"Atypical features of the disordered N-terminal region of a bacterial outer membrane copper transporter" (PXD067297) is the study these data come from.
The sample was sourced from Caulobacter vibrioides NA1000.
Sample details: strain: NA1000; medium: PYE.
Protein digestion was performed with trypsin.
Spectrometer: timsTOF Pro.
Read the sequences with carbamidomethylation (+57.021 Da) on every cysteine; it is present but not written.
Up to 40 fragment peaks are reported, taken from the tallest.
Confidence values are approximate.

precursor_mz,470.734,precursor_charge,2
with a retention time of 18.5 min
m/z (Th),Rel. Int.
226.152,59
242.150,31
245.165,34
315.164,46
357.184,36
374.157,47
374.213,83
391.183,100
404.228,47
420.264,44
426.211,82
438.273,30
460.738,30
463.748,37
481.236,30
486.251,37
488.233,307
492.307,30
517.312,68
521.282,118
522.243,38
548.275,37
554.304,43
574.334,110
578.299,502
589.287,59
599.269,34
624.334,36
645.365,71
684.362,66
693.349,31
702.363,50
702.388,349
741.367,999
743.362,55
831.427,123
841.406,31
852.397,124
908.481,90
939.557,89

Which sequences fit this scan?
AQYGFQAR (prob. 99%)

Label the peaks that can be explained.
374.213 y3 | 521.282 y4 | 578.299 y5 | 741.367 y6 | 357.184 y3-NH3 | 852.397 y7-NH3